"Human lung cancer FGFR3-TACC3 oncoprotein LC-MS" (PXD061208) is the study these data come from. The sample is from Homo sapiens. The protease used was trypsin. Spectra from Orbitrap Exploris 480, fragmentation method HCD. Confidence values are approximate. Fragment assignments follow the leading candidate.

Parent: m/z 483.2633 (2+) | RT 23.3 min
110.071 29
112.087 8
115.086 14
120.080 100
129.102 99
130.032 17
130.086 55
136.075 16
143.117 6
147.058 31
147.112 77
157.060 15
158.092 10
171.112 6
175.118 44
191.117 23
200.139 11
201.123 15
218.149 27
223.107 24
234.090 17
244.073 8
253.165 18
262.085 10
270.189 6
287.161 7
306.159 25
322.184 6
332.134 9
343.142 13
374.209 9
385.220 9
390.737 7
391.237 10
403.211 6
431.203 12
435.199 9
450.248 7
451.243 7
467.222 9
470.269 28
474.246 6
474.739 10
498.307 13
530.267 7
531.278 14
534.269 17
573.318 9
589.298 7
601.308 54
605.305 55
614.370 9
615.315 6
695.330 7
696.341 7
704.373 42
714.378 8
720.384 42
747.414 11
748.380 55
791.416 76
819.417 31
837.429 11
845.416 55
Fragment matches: 147.112 (y1), 218.149 (y2), 696.341 (y6), 270.189 (b2), 470.269 (b4), 601.308 (b5), 748.380 (b6), 819.417 (b7), 129.102 (y1-H2O), 130.086 (y1-NH3), 200.139 (y2-H2O), 201.123 (y2-NH3), 253.165 (b2-NH3), 573.318 (a5), 720.384 (a6), 791.416 (a7), 112.087 (imm R-NH3), 120.080 (imm F)
First choice: IRAEMFAK
Assignment confidence: 99%
Mass error: -4.5 ppm; Matched intensity: 51%; Precursor neutral mass: 964.512 Da; Stretches of unproven order: I1-R2, A3-E4